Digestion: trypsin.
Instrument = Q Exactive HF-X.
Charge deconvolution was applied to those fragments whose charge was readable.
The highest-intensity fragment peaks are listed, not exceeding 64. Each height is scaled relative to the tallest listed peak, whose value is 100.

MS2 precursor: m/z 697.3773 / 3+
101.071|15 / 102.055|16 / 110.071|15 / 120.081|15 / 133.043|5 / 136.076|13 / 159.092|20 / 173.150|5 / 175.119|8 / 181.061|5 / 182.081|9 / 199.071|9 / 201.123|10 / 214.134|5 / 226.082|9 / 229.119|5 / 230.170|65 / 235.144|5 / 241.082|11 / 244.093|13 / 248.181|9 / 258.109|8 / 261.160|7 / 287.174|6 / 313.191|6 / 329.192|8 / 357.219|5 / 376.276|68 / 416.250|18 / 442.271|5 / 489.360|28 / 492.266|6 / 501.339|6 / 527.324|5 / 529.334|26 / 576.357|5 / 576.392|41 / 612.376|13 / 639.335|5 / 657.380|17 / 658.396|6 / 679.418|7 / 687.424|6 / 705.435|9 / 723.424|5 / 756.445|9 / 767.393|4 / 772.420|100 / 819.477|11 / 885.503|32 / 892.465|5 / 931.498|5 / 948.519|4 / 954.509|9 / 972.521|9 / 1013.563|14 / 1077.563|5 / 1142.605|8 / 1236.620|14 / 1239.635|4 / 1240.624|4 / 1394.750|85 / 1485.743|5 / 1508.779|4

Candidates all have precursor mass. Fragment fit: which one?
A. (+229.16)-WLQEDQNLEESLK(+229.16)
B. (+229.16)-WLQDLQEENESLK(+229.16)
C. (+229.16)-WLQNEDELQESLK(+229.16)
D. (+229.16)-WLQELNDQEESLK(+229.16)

(+229.16)-WLQDLQEENESLK(+229.16), listed as B.

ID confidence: 99%
Assigned peaks:
- Q immonium, 101.071
- E immonium, 102.055
- W immonium, 159.092
- int SL, 201.123
- int DL, 229.119
- tag ion, 230.170
- int QD, 244.093
- int QE, 258.109
- y1, 376.276
- b1, 416.250
- y2, 489.360
- a2, 501.339
- b2, 529.334
- y3, 576.392
- y4-H2O, 687.424
- y4, 705.435
- b4, 772.420
- y5, 819.477
- b5, 885.503
- y6-NH3, 931.498
- y6, 948.519
- b6, 1013.563
- y7, 1077.563
- b7, 1142.605